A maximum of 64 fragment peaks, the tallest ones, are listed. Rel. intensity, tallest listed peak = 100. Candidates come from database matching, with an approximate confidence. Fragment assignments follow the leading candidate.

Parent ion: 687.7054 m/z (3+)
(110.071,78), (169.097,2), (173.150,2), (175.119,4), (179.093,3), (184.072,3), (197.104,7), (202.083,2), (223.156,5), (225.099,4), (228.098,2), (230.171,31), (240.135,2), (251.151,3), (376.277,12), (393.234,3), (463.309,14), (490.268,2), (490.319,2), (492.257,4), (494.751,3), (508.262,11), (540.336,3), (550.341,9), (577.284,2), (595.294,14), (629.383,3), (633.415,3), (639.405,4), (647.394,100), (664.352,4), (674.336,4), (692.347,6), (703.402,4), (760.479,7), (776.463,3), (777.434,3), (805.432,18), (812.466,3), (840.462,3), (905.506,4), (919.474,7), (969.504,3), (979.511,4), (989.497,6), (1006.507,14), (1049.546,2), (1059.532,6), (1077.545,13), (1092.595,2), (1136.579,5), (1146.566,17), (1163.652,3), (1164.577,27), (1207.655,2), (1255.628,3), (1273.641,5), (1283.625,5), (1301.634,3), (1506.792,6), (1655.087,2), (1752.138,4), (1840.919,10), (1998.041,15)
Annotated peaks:
110.07	imm H
184.07	int NS-H2O
197.10	int SH-CO
202.08	int NS
223.16	y2-H2O++
225.10	int SH
230.17	cleaved tag
251.15	int HI
376.28	y1+
393.23	b1+
463.31	y2+
508.26	b2+
550.34	y3+
577.28	b3-H2O+
595.29	b3+
629.38	y4-H2O+
647.39	y4+
664.35	a4+
674.34	b4-H2O+
692.35	b4+
760.48	y5+
777.43	y13++
805.43	b5+
919.47	b6+
1006.51	b7+
1049.55	a8+
1059.53	b8-H2O+
1077.55	b8+
1136.58	a9+
1146.57	b9-H2O+
1164.58	b9+
1273.64	a10+
1283.63	b10-H2O+
1301.63	b10+
Candidates:
  [TMT6plex]-YDSPINSASHIPSSK[TMT6plex], 99%
Share of listed intensity explained: 80% | Protein match: Actin-binding LIM protein 1 (ABLIM1, O14639) | Location: 638-652 | Measured neutral mass: 2060.094 Da

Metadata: Derived from Homo sapiens. The sample: strain: iPSC line with NKX2-1 GFP and SFTPC tdTomato reporters; material: iPSC-derived alveolar epithelial type 2 cells; genotype: doxycycline-inducible KRAS G12D in AAVS1; extract: whole proteome; tmt mix: doxycycline vs vehicle. Digestion was done with trypsin. The measurements were made on Q Exactive HF-X. Note that fragments of known charge are reported as if singly charged.